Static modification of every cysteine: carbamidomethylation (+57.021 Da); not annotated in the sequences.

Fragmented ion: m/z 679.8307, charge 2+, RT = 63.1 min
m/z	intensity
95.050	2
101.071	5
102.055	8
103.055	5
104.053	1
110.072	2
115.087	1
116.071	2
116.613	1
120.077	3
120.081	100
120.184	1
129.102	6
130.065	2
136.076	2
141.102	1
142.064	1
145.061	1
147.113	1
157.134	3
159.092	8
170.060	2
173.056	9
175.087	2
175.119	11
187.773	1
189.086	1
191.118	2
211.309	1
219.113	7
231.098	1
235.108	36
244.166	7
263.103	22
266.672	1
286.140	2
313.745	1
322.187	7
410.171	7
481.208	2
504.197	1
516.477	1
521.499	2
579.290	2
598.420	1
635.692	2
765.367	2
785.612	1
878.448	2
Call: DFFALWQEFR, 0.99
Modified residues: none
Molecular formula: C67H87N15O16
Monoisotopic mass: 1357.6455 Da
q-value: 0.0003
Measured neutral mass: 1357.647 Da
Order not fixed by the main ion series: D1-F2, Q7-E8
Ions assigned: 120.081 = imm(F), 235.108 = a2, 263.103 = b2, 175.119 = y1, 102.055 = imm(E), 159.092 = imm(W), 322.187 = y2, 410.171 = b3, 219.113 = FA internal, 101.071 = imm(Q), 579.290 = y4, 765.367 = y5, 878.448 = y6, 481.208 = b4, 191.118 = FA-CO internal

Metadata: Species sampled: Vibrio anguillarum. Protease used: trypsin. Data were collected with HCD fragmentation on Q Exactive.